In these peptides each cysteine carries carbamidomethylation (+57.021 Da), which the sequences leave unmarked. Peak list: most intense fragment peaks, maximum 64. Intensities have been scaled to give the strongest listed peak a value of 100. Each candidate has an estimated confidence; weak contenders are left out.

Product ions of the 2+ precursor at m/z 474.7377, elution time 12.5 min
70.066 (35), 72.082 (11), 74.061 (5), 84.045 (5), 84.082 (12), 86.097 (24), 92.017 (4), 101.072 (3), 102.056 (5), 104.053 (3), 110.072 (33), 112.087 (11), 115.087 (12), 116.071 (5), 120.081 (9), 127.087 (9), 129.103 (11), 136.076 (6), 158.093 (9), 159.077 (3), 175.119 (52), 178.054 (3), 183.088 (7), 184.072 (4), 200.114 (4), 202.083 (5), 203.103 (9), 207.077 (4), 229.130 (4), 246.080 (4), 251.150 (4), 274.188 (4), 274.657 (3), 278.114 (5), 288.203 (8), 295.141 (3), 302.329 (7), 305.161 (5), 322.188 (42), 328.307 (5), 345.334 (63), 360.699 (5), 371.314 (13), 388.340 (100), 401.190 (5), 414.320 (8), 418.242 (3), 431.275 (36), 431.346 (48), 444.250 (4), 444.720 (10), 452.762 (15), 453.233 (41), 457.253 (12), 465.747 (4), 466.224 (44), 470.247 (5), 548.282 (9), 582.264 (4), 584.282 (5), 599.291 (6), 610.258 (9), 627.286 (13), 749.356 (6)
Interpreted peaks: 175.119 (y1 +R) | 322.188 (y2 +F) | 548.282 (y4 +PE) | 749.356 (y6 +SN) | 200.114 (b1 +[Carbamyl]-R) | 401.190 (b3 +SN) | 627.286 (b5 +PE) | 158.093 (y1-NH3) | 305.161 (y2-NH3) | 610.258 (b5-NH3) | 599.291 (a5) | 466.224 (parent-NH3++) | 70.066 (P immonium) | 84.045 (E-H2O immonium) | 102.056 (E immonium) | 112.087 (R-NH3 immonium) | 120.081 (F immonium)
Sequence: [Carbamyl]-RSNPEFR, 0.75
Neutral mass: 947.461 Da

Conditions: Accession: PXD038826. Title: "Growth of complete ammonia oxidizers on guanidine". The material is from Candidatus Nitrospira inopinata. Digestion protease: trypsin. MS2 spectra: HCD, acquired on Q Exactive HF.